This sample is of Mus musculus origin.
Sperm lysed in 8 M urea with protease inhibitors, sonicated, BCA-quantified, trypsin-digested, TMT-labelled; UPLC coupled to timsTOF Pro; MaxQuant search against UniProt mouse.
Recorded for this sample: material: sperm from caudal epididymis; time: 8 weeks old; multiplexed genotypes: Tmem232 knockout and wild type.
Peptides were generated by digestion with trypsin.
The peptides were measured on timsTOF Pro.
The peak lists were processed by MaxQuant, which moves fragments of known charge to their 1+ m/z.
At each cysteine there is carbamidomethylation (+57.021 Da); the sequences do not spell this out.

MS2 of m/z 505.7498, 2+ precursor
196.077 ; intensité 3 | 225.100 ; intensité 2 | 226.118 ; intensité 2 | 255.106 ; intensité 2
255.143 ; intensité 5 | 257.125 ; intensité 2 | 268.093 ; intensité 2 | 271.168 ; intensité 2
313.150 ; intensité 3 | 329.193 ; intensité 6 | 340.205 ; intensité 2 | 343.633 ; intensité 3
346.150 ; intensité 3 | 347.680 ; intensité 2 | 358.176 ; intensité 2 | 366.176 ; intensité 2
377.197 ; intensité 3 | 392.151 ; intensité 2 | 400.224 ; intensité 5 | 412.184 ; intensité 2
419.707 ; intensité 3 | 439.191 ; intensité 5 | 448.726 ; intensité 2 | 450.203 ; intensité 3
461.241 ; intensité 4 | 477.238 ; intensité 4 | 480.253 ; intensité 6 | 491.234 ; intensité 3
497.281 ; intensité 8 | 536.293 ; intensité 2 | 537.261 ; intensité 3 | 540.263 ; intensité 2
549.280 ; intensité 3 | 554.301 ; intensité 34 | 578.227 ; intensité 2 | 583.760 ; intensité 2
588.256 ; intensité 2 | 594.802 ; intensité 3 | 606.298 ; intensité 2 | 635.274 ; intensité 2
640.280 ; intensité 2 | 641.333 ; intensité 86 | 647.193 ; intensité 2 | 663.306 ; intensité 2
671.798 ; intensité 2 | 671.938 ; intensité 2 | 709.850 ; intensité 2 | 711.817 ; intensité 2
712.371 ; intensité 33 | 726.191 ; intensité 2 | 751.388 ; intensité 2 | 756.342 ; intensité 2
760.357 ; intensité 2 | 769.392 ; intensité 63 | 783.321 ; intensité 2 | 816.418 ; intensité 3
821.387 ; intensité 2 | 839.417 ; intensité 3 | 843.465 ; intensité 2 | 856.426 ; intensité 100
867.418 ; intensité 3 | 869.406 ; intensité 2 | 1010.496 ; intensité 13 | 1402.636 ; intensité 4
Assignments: 329.193 -> y3, 400.224 -> y4, 497.281 -> y5, 554.301 -> y6, 641.333 -> y7, 712.371 -> y8, 769.392 -> y9, 856.426 -> y10, 477.238 -> y11++, 255.143 -> y2-NH3, 480.253 -> y5-NH3, 347.680 -> y8-H2O++, 751.388 -> y9-H2O, 419.707 -> y10-H2O++, 439.191 -> b6-H2O, 1010.496 -> parent, 226.118 -> internal GPA, 313.150 -> internal PSGA
Ranked matches:
#1 GPSGASGPAGPR (0.99)
Molecular formula: C41H67N15O15
Monoisotopic mass: 1009.4941 Da
Precursor mass error: -9.0 ppm
Share of listed intensity explained: 77%
Backbone bonds with an ion: 9 of 11
From protein: Collagen alpha-1(I) chain (Col1a1, P11087)
Location: 1119-1130
Protein's organism: Mus musculus
Specificity: one end was not made by the enzyme
Residues the ladder does not order: G10-R12